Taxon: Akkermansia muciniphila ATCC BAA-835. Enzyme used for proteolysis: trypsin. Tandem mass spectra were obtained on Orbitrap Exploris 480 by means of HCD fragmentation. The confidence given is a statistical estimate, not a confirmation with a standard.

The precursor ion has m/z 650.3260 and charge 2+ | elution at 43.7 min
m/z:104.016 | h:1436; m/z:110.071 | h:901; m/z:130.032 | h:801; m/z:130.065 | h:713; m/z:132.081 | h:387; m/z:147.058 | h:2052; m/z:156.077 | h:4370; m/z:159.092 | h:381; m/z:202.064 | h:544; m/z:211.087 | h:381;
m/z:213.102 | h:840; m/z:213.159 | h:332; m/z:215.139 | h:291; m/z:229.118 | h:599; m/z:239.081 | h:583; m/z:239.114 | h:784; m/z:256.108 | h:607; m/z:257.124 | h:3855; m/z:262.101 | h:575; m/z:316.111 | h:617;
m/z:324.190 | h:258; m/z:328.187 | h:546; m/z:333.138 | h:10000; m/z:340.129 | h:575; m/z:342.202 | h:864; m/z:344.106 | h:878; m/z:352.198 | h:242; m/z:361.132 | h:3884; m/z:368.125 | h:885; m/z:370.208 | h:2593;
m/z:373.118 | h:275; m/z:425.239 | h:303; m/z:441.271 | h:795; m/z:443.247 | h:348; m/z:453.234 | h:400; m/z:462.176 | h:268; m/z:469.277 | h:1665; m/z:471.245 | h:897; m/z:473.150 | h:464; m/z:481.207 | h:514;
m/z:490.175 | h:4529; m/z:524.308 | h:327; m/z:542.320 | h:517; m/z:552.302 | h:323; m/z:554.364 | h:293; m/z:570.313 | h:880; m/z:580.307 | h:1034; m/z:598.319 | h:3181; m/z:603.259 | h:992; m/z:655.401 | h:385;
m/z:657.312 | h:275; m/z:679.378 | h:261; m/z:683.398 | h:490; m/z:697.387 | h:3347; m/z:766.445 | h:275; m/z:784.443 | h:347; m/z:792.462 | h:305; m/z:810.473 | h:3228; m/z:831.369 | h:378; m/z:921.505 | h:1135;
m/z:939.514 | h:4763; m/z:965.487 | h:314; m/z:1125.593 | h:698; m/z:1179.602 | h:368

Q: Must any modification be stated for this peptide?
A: Yes. The peptide carries the following: propionamide on C1.

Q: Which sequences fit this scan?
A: C[+71.0371]WELVEVLTH [very likely]

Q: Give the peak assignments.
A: H immonium 110.071; a1 147.058; y1 156.077; W immonium 159.092; int LV 213.159; int LT 215.139; int VE 229.118; y2-H2O 239.114; y2 257.124; int ELV-H2O 324.190; int VEV 328.187; a2 333.138; int ELV 342.202; y3-H2O 352.198; b2 361.132; y3 370.208; int LVEV 441.271; int EVLT 443.247; a3 462.176; y4 469.277; int ELVE 471.245; b3 490.175; y5-H2O 580.307; y5 598.319; b4 603.259; y6-H2O 679.378; y6 697.387; y7-H2O 792.462; y7 810.473; b6 831.369; y8-H2O 921.505; y8 939.514; y9 1125.593

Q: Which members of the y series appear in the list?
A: y1, y2, y3, y4, y5, y6, y7, y8 and y9.